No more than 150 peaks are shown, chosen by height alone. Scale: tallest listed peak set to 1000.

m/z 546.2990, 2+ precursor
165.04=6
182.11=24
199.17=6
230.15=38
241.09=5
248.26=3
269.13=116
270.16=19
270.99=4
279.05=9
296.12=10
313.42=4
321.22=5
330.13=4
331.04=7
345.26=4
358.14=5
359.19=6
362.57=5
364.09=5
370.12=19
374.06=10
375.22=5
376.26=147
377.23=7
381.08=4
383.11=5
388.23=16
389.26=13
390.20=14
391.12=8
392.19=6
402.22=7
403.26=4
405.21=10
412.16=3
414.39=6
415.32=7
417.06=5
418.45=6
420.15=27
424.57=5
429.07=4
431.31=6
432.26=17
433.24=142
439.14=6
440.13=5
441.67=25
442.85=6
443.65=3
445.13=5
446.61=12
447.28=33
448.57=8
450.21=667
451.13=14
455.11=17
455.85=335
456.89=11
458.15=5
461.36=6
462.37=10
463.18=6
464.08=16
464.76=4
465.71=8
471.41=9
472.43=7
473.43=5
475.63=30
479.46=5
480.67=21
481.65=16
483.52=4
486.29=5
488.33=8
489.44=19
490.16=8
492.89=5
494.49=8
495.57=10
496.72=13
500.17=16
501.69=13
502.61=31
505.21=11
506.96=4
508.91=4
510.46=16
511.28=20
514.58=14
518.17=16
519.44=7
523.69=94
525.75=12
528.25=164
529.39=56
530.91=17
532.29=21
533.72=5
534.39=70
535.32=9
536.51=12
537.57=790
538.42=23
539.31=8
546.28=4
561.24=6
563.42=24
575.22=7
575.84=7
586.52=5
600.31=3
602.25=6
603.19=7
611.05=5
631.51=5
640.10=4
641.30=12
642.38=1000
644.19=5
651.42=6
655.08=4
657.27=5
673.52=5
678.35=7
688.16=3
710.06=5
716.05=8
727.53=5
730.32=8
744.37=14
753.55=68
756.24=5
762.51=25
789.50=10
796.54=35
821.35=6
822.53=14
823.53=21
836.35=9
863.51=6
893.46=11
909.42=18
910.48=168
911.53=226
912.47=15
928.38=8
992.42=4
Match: (tmt)-LADLPGNY (very likely)
Mods: a TMT 6/10/11-plex tag on the N-terminus
Chemical formula: C47[13C]4H79N10[15N]O15
Mass error: -2.5 ppm
Bonds covered: 4 of 7
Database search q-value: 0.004
Observed mass: 1090.583 Da
Cleavage: one end was not made by the enzyme
Residues whose order the peaks leave open: L1-D3, P5-G6
Annotation: 182.11 [y1], 433.24 [y4-NH3], 450.21 [y4], 451.13 [y4+i], 537.57 [prec-H2O^2], 563.42 [y5], 642.38 [b4], 796.54 [b6], 910.48 [b7]

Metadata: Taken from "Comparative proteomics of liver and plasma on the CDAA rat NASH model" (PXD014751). This one is from Rattus norvegicus. The sample: strain: Han Wistar (RjHan:WI); time: 12 weeks on diet; diet: CDAA and CSAA animals mixed in one TMT plex. Protein digestion was performed with trypsin. Spectra from Orbitrap Fusion Lumos, fragmentation method CID. MS2 resolution: low (0.5 m/z tolerance).